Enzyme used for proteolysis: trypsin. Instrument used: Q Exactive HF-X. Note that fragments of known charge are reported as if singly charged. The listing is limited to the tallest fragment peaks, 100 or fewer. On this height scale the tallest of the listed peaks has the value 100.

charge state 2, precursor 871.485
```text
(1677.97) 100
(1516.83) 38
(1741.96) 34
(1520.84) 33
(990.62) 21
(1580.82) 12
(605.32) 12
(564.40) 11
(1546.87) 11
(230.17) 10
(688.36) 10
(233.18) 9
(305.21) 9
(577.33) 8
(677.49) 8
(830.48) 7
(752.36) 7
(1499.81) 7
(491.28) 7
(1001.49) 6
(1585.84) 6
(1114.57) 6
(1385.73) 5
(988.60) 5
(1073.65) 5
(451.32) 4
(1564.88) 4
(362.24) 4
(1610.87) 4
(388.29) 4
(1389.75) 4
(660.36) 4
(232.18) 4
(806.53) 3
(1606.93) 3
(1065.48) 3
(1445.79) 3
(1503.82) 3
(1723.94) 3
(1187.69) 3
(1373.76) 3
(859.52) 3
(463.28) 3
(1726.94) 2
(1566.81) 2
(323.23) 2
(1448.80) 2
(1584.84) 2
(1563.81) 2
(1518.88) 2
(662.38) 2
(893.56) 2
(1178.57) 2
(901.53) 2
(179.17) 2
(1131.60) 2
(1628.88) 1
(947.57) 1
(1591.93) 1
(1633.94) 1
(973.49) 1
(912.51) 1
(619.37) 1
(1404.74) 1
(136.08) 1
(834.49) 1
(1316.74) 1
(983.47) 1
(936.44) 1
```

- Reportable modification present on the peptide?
  Affirmative: a TMTpro tag on the N-terminus, oxidation on M4 and a TMTpro tag on K9.

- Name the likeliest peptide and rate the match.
  (+304.21)-GENM(+15.99)PSELK(+304.21)L
Certainty: firm
Other possibilities: -

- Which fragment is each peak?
  305.21 = tag ion, 362.24 = b1, 463.28 = a2, 491.28 = b2, 564.40 = y2, 577.33 = a3, 605.32 = b3, 677.49 = y3, 688.36 = b4-CH4SO, 752.36 = b4, 806.53 = y4, 893.56 = y5, 936.44 = b6, 990.62 = y6, 1001.49 = b7-CH4SO, 1065.48 = b7, 1073.65 = y7-CH4SO, 1114.57 = b8-CH4SO, 1178.57 = b8, 1187.69 = y8-CH4SO, 1316.74 = y9-CH4SO, 1546.87 = b9-CH4SO, 1610.87 = b9, 1741.96 = precursor

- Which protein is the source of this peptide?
  Glyoxylate reductase/hydroxypyruvate reductase (GRHPR, A0A9F5N4I6), residues 299 to 308.

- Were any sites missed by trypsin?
  Yes, 1; the enzyme did not cut after K9.

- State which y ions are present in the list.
  y2, y3, y4, y5 and y6.

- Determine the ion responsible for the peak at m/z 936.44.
  The peak at m/z 936.44 is b6: the first 6 residues (GENMPS), charge 1+.